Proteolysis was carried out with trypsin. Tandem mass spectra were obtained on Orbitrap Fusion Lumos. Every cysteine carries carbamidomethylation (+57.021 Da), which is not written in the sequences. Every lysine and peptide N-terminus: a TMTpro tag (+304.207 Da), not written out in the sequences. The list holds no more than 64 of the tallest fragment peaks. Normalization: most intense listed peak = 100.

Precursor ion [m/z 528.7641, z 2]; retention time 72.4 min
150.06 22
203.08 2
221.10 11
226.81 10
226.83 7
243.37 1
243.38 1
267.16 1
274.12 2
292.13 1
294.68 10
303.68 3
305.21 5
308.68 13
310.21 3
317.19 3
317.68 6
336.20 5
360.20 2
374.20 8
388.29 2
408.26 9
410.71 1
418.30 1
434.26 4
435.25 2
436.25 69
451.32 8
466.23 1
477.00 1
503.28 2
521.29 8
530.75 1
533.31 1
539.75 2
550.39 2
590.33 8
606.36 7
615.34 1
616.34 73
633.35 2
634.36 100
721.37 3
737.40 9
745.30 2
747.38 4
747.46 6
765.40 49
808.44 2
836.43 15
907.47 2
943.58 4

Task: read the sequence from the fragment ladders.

The precursor at m/z 528.7641, charge 2+, has a neutral mass of 1055.514 Da.

Starting from water plus a proton (19.018), the y series reads from the C-terminus:
y1 150.06: +131.04 = M
y2 221.10: +71.04 = A
y3 292.13: +71.03 = A
Gap between the last y ion and the whole peptide (MH+): 764.39 = an unread stretch

b-ion series, N-terminus onward, starting at 1.007 (a proton):
b1 436.25: +435.24 = M with the terminal +304.21
b2 533.31: +97.06 = P
b3 634.36: +101.05 = T
b4 765.40: +131.04 = M
b5 836.43: +71.03 = A
b6 907.47: +71.04 = A
Gap between the last b ion and the whole peptide (MH+, less water): 131.04 = M

We match the spectrum to MPTMAAM, calculated mass 1055.514 Da.

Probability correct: 99%
Marked peaks: 150.06 y1, 221.10 y2, 292.13 y3, 436.25 b1, 533.31 b2, 634.36 b3, 765.40 b4, 836.43 b5, 907.47 b6, 203.08 y2-18, 274.12 y3-18, 616.34 b3-18, 747.38 b4-18, 408.26 a1, 606.36 a3, 737.40 a4, 808.44 a5, 305.21 intact tag